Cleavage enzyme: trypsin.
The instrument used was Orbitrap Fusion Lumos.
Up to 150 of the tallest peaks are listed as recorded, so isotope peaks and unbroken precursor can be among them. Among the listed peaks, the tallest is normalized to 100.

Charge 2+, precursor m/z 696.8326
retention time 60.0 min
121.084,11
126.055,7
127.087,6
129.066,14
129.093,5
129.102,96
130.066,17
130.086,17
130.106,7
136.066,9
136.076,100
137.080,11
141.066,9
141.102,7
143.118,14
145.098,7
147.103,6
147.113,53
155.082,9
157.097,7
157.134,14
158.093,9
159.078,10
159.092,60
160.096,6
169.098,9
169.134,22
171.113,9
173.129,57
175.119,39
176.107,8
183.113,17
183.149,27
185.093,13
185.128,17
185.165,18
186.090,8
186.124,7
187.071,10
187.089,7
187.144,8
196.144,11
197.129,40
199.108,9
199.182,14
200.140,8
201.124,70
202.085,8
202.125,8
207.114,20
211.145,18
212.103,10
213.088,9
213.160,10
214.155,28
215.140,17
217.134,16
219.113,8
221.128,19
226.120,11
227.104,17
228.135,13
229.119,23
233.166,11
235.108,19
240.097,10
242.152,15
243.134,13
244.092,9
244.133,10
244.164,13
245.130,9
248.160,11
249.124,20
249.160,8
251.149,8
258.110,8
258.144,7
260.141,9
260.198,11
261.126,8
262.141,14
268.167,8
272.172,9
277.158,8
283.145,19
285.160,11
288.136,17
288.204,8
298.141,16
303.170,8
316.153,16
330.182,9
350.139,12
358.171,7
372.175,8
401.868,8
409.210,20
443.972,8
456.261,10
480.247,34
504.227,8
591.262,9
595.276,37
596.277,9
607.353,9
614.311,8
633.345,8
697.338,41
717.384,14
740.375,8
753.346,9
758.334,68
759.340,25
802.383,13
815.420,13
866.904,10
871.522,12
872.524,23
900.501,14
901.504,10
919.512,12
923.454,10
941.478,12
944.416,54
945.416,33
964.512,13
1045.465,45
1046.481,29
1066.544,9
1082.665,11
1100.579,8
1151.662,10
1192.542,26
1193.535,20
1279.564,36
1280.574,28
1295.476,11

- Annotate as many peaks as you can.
  y1 = 147.113, y2 = 262.141, y3 = 409.210, y4 = 480.247, y5 = 595.276, y5^2+ = 298.141, y6 = 758.334, y7 = 944.416, y8 = 1045.465, y9 = 1192.542, y10 = 1279.564, b2 = 201.124, y1-H2O = 129.102, y1-NH3 = 130.086, y2-H2O = 244.133, b2-H2O = 183.113, b3-H2O = 330.182, a2 = 173.129, imm. Y = 136.076, imm. W = 159.092, y1-H2O M+1 = 130.106, imm. Y M+1 = 137.080, imm. W M+1 = 160.096, b2 M+1 = 202.125, y5 M+1 = 596.277, y6 M+1 = 759.340, y7 M+1 = 945.416, y9 M+1 = 1193.535, y10 M+1 = 1280.574

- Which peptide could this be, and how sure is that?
  ISFTWYDAFDK (probable)

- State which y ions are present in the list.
  y1, y2, y3, y4, y5, y6, y7, y8, y9 and y10.